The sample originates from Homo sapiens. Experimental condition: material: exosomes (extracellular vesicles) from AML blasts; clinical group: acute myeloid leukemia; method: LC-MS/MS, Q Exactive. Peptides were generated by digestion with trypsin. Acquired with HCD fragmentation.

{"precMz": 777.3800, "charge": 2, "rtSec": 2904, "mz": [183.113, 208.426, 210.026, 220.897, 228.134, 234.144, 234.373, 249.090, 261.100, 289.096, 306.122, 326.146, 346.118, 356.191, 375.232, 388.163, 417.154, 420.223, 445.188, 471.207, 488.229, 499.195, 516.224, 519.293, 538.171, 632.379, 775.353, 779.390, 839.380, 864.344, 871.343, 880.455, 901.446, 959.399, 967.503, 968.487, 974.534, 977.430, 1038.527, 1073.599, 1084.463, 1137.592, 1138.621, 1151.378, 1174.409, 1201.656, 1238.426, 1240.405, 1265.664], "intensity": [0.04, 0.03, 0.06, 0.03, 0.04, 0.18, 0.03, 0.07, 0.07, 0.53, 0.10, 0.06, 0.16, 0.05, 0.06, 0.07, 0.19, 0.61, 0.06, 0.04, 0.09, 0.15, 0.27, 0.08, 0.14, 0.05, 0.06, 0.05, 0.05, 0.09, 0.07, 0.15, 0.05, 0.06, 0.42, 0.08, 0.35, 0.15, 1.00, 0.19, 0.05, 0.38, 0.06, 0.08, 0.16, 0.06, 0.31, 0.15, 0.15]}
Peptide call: AGC[Carbamidomethyl]QVASTM[Oxidation]LVWSK (secure)
Protein match: Sialidase-1 (NEU1, Q99519)
Residues: 162-175
Species: Homo sapiens
Observed mass: 1552.745 Da
Peak assignments:
| m/z | ion |
|---|---|
| 228.134 | QV internal |
| 234.144 | y(2) |
| 249.090 | TM[Oxidation] internal |
| 261.100 | a(3) |
| 289.096 | b(3) |
| 346.118 | GC[Carbamidomethyl]Q internal |
| 388.163 | C[Carbamidomethyl]QV internal |
| 417.154 | b(4) |
| 420.223 | y(3) |
| 445.188 | GC[Carbamidomethyl]QV internal |
| 488.229 | a(5) |
| 499.195 | b(5)-NH3 |
| 516.224 | b(5) |
| 519.293 | y(4) |
| 632.379 | y(5) |
| 775.353 | b(8) |
| 880.455 | y(7) |
| 967.503 | y(8) |
| 974.534 | y(9)-CH4SO |
| 1038.527 | y(9) |
| 1073.599 | y(10)-CH4SO |
| 1137.592 | y(10) |
| 1201.656 | y(11)-CH4SO |
| 1265.664 | y(11) |